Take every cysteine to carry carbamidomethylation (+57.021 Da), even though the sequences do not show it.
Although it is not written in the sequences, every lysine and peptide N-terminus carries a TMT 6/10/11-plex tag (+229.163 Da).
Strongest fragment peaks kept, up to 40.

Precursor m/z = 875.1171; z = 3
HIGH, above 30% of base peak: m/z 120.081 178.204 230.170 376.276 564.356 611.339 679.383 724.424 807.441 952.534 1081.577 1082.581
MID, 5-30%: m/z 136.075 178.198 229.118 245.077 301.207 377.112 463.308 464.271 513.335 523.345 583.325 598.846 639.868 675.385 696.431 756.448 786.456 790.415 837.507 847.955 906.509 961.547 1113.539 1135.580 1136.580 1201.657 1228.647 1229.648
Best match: AYFILDEFLM(ox)GGDVQDTSK - very strong, 99%
PTMs: oxidation on M10; Formula: C113[13C]8H185N23[15N]2O37S; Theoretical neutral mass: 2622.3293 Da; Precursor mass error: +0.1 ppm; Bond coverage: 15 of 18; Protein match: AP-1 complex subunit sigma-1A (Ap1s1, P61967); Protein positions: 110-128
Annotation: 376.276: y1, 463.308: y2, 564.356: y3, 679.383: y4, 807.441: y5, 906.509: y6, 1135.580: y9, 301.207: b1, 464.271: b2, 611.339: b3, 724.424: b4, 837.507: b5, 952.534: b6, 1081.577: b7, 1228.647: b8, 790.415: y5-NH3, 696.431: a4, 229.118: int(LD), 245.077: int(DE), 377.112: int(M(ox)GGD), 120.081: immonium F, 136.075: immonium Y, 230.170: tag ion, 1082.581: b7 isotope, 1136.580: y9 isotope

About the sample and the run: The biological source of the sample is Mus musculus. Study of how liver-specific loss of the biotin ligase Hlcs, which removes all biotin-dependent carboxylation, changes the liver proteome. Livers of 24 h fasted Hlcs floxed mice injected with eGFP (control) or iCre virus were pooled in one TMT 10-plex set and fractionated into 24 fractions. Experimental condition: run type: fraction series; material: liver; genotype: Hlcs floxed; time: 24 h fasted; tmt mix: eGFP-injected control and iCre-injected Hlcs liver knockout; fraction: 8. Proteolytic enzyme: trypsin. Precursors were fragmented using HCD; instrument: Orbitrap Fusion Lumos.